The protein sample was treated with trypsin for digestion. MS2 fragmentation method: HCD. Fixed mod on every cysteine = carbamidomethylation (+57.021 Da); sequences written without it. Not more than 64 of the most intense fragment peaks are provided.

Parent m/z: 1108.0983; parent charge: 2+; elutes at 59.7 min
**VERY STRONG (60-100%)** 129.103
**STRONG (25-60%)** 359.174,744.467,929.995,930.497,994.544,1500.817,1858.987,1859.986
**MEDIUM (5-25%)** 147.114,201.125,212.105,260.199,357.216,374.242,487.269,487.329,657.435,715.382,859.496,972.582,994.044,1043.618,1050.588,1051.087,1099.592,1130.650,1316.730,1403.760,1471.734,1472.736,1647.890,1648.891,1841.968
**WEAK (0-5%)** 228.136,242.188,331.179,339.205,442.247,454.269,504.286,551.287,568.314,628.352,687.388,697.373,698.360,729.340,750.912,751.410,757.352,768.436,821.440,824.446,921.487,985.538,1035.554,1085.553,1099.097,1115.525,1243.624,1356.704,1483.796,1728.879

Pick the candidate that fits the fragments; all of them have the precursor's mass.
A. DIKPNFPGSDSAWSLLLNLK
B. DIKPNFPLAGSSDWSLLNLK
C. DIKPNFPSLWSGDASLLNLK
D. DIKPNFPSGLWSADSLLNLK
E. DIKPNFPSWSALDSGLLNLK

The answer is E, DIKPNFPSWSALDSGLLNLK.

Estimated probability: 0.99
Peak annotations: 129.10 is y1-H2O; 147.11 is y1; 201.13 is a2; 212.11 is int(PN); 228.14 is int(LN); 242.19 is y2-H2O; 260.20 is y2; 339.21 is b3-H2O; 357.22 is b3; 359.17 is int(PNF); 374.24 is y3; 454.27 is b4; 487.27 is int(KPNF); 487.33 is y4; 551.29 is b5-NH3; 568.31 is b5; 657.44 is y6; 687.39 is a6; 697.37 is b6-H2O; 698.36 is b6-NH3; 715.38 is b6; 729.34 is int(PNFPSW); 744.47 is y7; 750.91 is y14^2+; 751.41 is y14^2+ 13C; 824.45 is y15^2+; 859.50 is y8; 921.49 is b17^2+; 930.00 is y17^2+; 930.50 is y17^2+ 13C; 972.58 is y9; 985.54 is y18-NH3^2+; 994.04 is y18^2+; 994.54 is y18^2+ 13C; 1043.62 is y10; 1050.59 is y19^2+; 1051.09 is y19^2+ 13C; 1085.55 is b9; 1099.10 is prec-H2O^2+; 1099.59 is prec-NH3^2+; 1130.65 is y11; 1243.62 is b11; 1316.73 is y12; 1356.70 is b12; 1403.76 is y13; 1471.73 is b13; 1472.74 is b13 13C; 1483.80 is y14-NH3; 1500.82 is y14; 1647.89 is y15; 1648.89 is y15 13C; 1728.88 is b16; 1841.97 is b17; 1858.99 is y17; 1859.99 is y17 13C